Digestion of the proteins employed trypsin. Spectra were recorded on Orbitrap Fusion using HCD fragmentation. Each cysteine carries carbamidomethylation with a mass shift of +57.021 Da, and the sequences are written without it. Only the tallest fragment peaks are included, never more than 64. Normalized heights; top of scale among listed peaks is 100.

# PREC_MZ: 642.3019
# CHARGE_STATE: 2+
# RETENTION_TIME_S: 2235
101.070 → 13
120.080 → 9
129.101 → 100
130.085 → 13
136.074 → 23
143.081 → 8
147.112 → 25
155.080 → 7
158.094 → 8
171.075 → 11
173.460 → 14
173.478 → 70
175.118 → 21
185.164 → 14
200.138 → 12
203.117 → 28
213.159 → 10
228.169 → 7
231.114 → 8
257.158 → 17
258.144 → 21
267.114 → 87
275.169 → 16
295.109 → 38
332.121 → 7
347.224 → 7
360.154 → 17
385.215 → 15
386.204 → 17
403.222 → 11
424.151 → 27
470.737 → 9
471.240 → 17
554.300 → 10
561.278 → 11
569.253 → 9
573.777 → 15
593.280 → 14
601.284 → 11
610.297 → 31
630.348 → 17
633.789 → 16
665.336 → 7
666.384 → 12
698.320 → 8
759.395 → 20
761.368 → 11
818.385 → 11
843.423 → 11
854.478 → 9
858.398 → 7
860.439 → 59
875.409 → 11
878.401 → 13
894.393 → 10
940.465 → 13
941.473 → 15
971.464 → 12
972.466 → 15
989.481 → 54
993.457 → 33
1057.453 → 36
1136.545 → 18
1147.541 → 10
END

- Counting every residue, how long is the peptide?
  The peptide has 10 residues.

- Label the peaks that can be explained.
  y1 at 147.11; y2 at 275.17; y3 at 403.22; y5 at 630.35; y6 at 759.40; y7 at 860.44; y8 at 989.48; y9 at 1136.55; b2 at 295.11; b3 at 424.15; y1-H2O at 129.10; y1-NH3 at 130.09; y2-H2O at 257.16; y2-NH3 at 258.14; y3-H2O at 385.22; y3-NH3 at 386.20; y7-NH3 at 843.42; y8-H2O at 971.46; y8-NH3 at 972.47; b3-CH4SO at 360.15; a2 at 267.11; precursor-CH4SO²⁺ at 610.30; precursor-NH3²⁺ at 633.79; imm. Q at 101.07; imm. F at 120.08

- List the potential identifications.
  M(ox)FETENLQQK
Reliability: 99%

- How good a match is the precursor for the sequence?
  The calculated m/z equals 642.3005; accordingly, the error equals +2.3 ppm.

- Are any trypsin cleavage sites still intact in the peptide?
  No, none.